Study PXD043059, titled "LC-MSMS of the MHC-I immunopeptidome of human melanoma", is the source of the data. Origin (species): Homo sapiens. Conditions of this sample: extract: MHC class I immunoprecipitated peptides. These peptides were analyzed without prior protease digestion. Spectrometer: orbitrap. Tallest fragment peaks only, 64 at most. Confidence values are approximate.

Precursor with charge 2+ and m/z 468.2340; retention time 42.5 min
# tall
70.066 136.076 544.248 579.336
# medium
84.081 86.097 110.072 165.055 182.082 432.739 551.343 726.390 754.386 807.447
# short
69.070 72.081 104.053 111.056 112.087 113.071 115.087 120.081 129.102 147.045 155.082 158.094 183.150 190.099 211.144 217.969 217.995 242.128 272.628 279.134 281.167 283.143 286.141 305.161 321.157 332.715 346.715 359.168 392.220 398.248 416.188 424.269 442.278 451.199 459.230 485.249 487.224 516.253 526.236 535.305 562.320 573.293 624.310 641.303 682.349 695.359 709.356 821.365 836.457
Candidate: RSDGAGPLY (prob. 0.99)
Modified residues: none
Monoisotopic mass: 934.4508 Da
Intensity explained: 58%
Bonds covered: 6 of 8
Source protein: Ubiquinone biosynthesis protein COQ4 homolog, mitochondrial (COQ4, Q9Y3A0)
Position in protein: 30-38
Order taken from the database: R1-D3
Fragment ions: 70.066 immonium P, 86.097 immonium L/I, 112.087 immonium R-NH3, 136.076 immonium Y, 155.082 internal GP, 182.082 y1+, 183.150 internal PL-CO, 211.144 internal PL, 272.628 b6++, 321.157 b7++, 359.168 b3+, 392.220 y3+, 416.188 b4+, 459.230 precursor-H2O++, 487.224 b5+, 516.253 a6+, 526.236 b6-H2O+, 544.248 b6+, 641.303 b7+, 726.390 a8+, 754.386 b8+